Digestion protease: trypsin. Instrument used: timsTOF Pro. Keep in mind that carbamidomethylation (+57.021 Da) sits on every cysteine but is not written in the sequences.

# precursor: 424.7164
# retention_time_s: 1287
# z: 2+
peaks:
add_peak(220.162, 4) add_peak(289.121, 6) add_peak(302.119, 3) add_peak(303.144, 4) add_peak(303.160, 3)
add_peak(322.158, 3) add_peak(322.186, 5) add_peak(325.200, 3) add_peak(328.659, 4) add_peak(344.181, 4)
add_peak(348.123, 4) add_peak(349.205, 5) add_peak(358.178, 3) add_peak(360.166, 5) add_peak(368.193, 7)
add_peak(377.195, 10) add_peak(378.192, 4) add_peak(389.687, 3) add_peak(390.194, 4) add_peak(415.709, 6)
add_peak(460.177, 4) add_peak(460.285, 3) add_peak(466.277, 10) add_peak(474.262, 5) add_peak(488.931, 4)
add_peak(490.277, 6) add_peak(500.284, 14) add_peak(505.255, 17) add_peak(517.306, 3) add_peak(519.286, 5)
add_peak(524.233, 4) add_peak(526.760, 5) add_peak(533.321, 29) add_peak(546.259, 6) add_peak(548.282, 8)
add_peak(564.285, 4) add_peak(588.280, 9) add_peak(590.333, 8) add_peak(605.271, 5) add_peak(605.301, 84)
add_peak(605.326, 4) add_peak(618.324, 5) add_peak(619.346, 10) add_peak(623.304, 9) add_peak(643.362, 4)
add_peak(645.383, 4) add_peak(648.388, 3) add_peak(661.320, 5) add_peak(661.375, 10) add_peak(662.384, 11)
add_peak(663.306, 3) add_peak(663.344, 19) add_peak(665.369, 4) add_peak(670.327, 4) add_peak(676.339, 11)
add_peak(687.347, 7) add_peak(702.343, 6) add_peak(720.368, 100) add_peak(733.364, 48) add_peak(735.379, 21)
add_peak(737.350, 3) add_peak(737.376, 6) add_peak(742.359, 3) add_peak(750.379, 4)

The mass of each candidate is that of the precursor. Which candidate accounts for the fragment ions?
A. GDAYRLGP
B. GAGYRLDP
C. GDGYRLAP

Option: B; peptide: GAGYRLDP.

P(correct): 0.99
Fragment annotation:
720.368 → y6
733.364 → b7
663.344 → y5
505.255 → b5
500.284 → y4
377.195 → int(GYR)
548.282 → int(YRLD)
415.709 → p-H2O 2+
490.277 → int(GYRL)
344.181 → y3
358.178 → b7-H2O 2+